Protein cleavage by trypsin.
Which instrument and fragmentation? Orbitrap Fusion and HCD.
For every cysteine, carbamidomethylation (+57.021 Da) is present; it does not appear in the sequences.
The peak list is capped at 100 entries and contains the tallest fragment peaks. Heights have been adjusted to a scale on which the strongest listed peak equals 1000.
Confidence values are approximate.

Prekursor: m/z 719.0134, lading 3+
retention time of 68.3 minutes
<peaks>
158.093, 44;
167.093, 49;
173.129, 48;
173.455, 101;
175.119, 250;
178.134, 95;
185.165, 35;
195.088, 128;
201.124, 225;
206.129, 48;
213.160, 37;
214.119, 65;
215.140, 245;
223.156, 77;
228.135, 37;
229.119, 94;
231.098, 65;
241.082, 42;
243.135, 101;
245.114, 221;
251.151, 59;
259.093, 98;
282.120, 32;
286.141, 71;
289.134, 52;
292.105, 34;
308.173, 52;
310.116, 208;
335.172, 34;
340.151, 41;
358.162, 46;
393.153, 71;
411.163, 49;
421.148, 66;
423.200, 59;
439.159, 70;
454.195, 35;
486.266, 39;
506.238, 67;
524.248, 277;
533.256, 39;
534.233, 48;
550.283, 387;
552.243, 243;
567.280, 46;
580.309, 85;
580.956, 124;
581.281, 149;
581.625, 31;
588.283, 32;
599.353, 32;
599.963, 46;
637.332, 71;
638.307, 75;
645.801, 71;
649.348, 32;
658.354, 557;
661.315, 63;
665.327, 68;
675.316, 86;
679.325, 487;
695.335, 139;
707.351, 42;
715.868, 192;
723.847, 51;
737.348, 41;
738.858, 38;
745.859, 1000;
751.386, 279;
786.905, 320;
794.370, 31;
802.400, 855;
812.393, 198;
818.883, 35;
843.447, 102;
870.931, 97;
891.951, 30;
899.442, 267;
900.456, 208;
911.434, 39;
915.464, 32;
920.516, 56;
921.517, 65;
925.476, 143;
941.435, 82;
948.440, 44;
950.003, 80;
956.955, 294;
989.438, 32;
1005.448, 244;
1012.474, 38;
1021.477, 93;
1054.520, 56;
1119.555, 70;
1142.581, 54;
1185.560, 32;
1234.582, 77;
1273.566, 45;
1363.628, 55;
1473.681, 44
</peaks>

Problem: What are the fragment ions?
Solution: 745.859 y12²⁺ | 802.400 y13²⁺ | 679.325 y5 | 550.283 y4 | 956.955 y16²⁺ | 524.248 a5 | 899.442 y15²⁺ | 175.119 y1 | 215.140 a2 | 1005.448 y8 | 552.243 b5 | 201.124 internal TV | 310.116 internal DGH | 581.281 y9²⁺ | 695.335 y11²⁺ | 195.088 internal GH | 243.135 b2 | 870.931 y14²⁺ | 229.119 internal VE | 1021.477 y17²⁺ | 223.156 internal HI-CO | 638.307 y16³⁺ | 637.332 a6 | 645.801 y10²⁺ | 439.159 internal EDGH | 665.327 b6 | 661.315 y5-H2O | 423.200 internal DGHI | 251.151 internal HI | 308.173 internal GHI | 289.134 y2-NH3 | 167.093 internal GH-CO | 173.129 internal TV-CO | 534.233 b5-H2O | 358.162 b3 | 599.963 y15³⁺ | 567.280 b10-NH3²⁺ | 1273.566 y10-NH3 | 948.440 y16-NH3²⁺ | 158.093 y1-NH3 | 1473.681 y12-NH3 | 737.348 y12-NH3²⁺ | 340.151 b3-H2O | 486.266 internal TVER | 533.256 y4-NH3 | 1012.474 y17-H2O²⁺ | 738.858 b13²⁺ | 794.370 b14-H2O²⁺

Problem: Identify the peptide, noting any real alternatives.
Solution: LEDGHITVERPNDEPFMR
ID confidence: 0.99
Competing matches: none